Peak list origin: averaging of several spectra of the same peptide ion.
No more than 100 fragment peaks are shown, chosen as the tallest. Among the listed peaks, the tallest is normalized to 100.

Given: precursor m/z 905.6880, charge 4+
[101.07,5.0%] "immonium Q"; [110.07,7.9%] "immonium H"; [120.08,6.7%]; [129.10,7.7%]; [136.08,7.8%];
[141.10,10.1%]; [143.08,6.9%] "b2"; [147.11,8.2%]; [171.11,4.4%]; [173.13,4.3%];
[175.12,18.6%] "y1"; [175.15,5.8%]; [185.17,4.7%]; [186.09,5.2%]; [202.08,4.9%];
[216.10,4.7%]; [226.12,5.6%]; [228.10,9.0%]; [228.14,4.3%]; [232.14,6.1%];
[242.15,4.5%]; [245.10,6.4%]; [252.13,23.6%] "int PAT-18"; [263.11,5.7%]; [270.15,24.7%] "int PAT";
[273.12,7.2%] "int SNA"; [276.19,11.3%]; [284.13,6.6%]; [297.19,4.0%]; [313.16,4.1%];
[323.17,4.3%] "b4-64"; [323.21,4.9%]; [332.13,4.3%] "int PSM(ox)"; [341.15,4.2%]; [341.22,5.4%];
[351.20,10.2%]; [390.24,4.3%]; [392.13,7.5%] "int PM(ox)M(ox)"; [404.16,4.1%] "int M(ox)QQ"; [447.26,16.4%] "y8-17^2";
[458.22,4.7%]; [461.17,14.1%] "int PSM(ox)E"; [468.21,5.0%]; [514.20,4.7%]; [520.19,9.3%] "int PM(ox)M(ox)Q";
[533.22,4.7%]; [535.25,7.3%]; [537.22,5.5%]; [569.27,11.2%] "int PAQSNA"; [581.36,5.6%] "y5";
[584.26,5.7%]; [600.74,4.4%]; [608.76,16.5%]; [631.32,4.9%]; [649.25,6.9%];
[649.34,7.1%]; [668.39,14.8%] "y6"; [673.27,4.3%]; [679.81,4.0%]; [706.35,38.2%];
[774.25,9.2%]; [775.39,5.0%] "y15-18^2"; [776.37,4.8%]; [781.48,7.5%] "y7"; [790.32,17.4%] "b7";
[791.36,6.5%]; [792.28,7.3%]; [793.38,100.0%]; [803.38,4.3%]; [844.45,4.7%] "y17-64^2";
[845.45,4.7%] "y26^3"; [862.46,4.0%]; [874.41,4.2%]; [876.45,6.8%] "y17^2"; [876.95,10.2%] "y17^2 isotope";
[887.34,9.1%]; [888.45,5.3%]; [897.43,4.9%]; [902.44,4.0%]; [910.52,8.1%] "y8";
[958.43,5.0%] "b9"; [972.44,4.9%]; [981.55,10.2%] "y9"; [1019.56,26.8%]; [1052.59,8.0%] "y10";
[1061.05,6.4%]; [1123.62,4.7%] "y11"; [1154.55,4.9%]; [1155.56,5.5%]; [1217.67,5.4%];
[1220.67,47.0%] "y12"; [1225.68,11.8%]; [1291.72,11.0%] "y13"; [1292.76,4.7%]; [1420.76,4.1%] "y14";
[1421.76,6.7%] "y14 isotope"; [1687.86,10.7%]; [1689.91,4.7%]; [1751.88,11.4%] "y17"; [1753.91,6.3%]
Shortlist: {"AAPM(ox)M(ox)QQPAQSNAAAPATVPSM(ox)EAPAAAEISGHIVR": "90%"}
Calculated mass: 3618.7229 Da
Cleavages seen: 16 of 35

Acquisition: Sample source (organism): Escherichia coli. Fragmentation by HCD.